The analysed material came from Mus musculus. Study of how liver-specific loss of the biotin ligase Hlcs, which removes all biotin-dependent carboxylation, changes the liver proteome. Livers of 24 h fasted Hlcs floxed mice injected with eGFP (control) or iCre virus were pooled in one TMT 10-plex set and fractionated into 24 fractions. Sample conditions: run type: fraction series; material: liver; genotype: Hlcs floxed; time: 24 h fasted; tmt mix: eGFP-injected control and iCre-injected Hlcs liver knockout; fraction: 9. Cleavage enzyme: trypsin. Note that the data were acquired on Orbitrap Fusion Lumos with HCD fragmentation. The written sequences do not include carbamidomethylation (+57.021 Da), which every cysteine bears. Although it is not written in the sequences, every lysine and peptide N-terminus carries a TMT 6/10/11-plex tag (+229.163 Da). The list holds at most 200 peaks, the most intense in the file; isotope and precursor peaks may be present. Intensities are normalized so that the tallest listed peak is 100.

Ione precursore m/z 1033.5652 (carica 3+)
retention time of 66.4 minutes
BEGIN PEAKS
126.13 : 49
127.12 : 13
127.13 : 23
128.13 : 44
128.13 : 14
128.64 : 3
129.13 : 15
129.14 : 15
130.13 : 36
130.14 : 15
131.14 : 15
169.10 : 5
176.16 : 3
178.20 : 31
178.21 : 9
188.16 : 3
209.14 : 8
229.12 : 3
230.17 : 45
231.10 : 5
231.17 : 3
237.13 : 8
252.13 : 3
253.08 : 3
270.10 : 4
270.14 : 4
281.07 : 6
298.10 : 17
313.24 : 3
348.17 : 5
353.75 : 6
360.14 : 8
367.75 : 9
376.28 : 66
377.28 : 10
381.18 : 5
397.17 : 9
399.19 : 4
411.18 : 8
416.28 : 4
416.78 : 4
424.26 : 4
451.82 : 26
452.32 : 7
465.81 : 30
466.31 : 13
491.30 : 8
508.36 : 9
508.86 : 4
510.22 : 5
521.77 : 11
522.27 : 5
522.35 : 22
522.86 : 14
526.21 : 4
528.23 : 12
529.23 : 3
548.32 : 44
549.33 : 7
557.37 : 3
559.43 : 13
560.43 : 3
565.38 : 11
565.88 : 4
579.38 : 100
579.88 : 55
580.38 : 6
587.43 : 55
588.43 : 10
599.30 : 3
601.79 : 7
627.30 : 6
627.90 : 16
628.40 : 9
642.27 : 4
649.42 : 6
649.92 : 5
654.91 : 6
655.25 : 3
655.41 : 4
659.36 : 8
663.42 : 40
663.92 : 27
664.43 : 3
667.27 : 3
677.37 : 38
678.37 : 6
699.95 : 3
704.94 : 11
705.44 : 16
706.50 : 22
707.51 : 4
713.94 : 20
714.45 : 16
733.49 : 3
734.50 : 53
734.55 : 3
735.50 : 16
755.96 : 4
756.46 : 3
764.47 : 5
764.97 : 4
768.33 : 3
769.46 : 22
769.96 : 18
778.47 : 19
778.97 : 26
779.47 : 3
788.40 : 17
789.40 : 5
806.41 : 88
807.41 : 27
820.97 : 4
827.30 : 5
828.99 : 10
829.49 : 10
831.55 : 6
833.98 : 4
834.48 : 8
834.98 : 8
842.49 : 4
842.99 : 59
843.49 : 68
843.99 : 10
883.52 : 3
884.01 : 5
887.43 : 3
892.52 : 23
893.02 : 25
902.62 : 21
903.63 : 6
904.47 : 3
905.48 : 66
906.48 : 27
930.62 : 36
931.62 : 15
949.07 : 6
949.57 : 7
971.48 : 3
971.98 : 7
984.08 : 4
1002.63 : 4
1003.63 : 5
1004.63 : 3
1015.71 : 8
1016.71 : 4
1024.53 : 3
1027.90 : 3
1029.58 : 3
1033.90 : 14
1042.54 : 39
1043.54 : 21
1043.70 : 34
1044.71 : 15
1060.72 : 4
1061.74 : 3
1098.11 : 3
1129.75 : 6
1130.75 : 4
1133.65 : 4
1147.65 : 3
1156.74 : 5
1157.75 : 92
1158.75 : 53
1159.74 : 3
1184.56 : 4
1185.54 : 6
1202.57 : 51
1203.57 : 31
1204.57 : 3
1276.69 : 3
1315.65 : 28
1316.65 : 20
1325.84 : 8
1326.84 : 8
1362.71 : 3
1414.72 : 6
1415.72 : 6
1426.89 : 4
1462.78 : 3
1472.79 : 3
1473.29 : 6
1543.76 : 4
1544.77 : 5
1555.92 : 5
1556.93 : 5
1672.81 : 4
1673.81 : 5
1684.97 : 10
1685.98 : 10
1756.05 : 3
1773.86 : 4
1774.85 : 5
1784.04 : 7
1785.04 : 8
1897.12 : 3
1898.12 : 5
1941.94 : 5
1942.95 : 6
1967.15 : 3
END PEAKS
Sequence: KFPVLNPATEEVICHVEEGDK
Probability: 99%
Mods: only the fixed ones
Cleavages seen: 20 of 20
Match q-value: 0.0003
Measured neutral mass: 3097.674 Da
Order taken from the database: none
Marked peaks:
376.28: y1
491.30: y2
548.32: y3
677.37: y4
806.41: y5
905.48: y6
1042.54: y7
521.77: y7++
1202.57: y8
601.79: y8++
1315.65: y9
1414.72: y10
1543.76: y11
1672.81: y12
1773.86: y13
887.43: y13++
1941.94: y15
971.48: y15++
587.43: b1
734.50: b2
367.75: b2++
831.55: b3
416.28: b3++
930.62: b4
465.81: b4++
1043.70: b5
522.35: b5++
1157.75: b6
579.38: b6++
627.90: b7++
1325.84: b8
663.42: b8++
1426.89: b9
713.94: b9++
1555.92: b10
778.47: b10++
1684.97: b11
842.99: b11++
1784.04: b12
892.52: b12++
1897.12: b13
949.07: b13++
659.36: y4-H2O
788.40: y5-H2O
1024.53: y7-H2O
1184.56: y8-H2O
1185.54: y8-NH3
654.91: b8-NH3++
704.94: b9-H2O++
769.46: b10-H2O++
833.98: b11-H2O++
834.48: b11-NH3++
883.52: b12-H2O++
884.01: b12-NH3++
559.43: a1
706.50: a2
902.62: a4
1015.71: a5
1129.75: a6
1756.05: a12
1027.90: p-NH3+++
169.10: PA internal
209.14: HV-CO internal
229.12: EV internal
231.10: TE internal
237.13: HV internal
252.13: PAT-H2O internal
270.10: CH-CO internal
270.14: PAT internal
298.10: CH internal
360.14: TEE internal
397.17: CHV internal
399.19: PATE internal
411.18: ICH internal
424.26: PVLN internal
526.21: CHVE internal
528.23: PATEE internal
627.30: PATEEV internal
230.17: intact tag
126.13: reporter
127.12: reporter
127.13: reporter
128.13: reporter
128.13: reporter
129.13: reporter
129.14: reporter
130.13: reporter
130.14: reporter
131.14: reporter
231.17: intact tag iso1
377.28: y1 iso1
466.31: b4++ iso1
522.27: y7++ iso1
522.86: b5++ iso1
529.23: PATEE internal iso1
549.33: y3 iso1
560.43: a1 iso1
579.88: b6++ iso1
580.38: b6++ iso2
588.43: b1 iso1
628.40: b7++ iso1
655.41: b8-NH3++ iso1
663.92: b8++ iso1
664.43: b8++ iso2
678.37: y4 iso1
705.44: b9-H2O++ iso1
707.51: a2 iso1
714.45: b9++ iso1
735.50: b2 iso1
769.96: b10-H2O++ iso1
778.97: b10++ iso1
779.47: b10++ iso2
789.40: y5-H2O iso1
807.41: y5 iso1
834.98: b11-NH3++ iso1
843.49: b11++ iso1
843.99: b11++ iso2
893.02: b12++ iso1
903.63: a4 iso1
906.48: y6 iso1
931.62: b4 iso1
949.57: b13++ iso1
971.98: y15++ iso1
1016.71: a5 iso1
1043.54: y7 iso1
1044.71: b5 iso1
1130.75: a6 iso1
1158.75: b6 iso1
1159.74: b6 iso2
1203.57: y8 iso1
1204.57: y8 iso2
1316.65: y9 iso1
1326.84: b8 iso1
1415.72: y10 iso1
1544.77: y11 iso1
1556.93: b10 iso1
1673.81: y12 iso1
1685.98: b11 iso1
1774.85: y13 iso1
1785.04: b12 iso1
1898.12: b13 iso1
1942.95: y15 iso1